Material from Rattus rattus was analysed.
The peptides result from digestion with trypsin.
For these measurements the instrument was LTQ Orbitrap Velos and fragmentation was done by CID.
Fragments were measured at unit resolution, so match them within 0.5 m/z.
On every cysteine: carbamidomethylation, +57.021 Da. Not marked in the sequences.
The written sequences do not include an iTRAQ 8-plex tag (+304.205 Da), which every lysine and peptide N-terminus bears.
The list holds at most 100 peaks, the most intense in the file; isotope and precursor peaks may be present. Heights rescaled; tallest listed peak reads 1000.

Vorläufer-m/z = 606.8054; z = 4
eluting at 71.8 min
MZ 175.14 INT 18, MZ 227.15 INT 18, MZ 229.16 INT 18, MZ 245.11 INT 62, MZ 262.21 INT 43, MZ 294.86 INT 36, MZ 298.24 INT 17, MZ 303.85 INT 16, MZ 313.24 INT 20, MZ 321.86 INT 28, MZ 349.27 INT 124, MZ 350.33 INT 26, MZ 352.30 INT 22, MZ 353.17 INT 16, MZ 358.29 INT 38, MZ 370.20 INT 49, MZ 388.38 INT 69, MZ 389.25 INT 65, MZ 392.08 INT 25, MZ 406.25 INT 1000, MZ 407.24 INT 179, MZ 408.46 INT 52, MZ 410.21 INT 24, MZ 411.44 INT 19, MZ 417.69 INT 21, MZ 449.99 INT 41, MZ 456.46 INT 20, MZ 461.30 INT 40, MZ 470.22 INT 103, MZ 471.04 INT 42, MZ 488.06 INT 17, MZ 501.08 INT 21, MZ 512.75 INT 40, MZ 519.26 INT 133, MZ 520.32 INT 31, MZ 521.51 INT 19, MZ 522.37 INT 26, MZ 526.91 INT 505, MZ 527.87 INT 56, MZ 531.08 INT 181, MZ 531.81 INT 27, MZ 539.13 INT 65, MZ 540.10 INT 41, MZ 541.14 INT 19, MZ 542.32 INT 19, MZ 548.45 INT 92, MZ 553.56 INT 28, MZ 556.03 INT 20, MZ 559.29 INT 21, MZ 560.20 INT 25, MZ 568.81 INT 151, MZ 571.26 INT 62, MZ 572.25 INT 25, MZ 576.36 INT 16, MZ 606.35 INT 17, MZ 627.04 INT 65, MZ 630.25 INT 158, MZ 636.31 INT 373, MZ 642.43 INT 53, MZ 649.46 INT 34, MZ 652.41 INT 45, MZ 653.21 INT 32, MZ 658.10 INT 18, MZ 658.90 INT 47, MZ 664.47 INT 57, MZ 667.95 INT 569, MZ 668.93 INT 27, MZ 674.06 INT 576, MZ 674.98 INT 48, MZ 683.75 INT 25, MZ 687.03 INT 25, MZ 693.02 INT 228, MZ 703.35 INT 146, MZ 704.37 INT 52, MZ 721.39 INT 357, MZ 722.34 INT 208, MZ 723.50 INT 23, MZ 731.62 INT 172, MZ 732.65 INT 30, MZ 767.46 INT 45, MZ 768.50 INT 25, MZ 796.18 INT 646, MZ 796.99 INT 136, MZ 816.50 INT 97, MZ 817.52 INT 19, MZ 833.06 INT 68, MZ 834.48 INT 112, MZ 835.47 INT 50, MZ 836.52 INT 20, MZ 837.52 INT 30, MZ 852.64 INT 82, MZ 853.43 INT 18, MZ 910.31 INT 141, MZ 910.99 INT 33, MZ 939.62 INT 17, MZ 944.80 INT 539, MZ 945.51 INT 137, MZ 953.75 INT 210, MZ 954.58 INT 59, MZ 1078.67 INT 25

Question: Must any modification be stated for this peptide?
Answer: Yes, it has oxidation on M9.

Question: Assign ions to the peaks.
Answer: 262.21: y2 +SR | 349.27: y3 +S | 406.25: y4 +G | 519.26: y5 +I | 721.39: y7 +DS | 834.48: y8 +I | 1078.67: y10 +DE | 687.03: y12²⁺ +FM(ox) | 571.26: b2 +EH | 642.43: b3 +A | 470.22: b6²⁺ +PSI | 526.91: b7²⁺ +I | 674.06: b9²⁺ +FM(ox) | 731.62: b10²⁺ +D | 796.18: b11²⁺ +E | 852.64: b12²⁺ +I | 910.31: b13²⁺ +D | 953.75: b14²⁺ +S | 245.11: y2-NH3 | 703.35: y7-H2O | 816.50: y8-H2O | 945.51: y9-H2O | 350.33: y3+i | 407.24: y4+i | 520.32: y5+i | 572.25: b2+i | 722.34: y7+i | 817.52: y8-H2O+i | 835.47: y8+i

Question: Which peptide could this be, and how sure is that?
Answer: {"EHAPSIIFM(ox)DEIDSIGSSR": "99%"}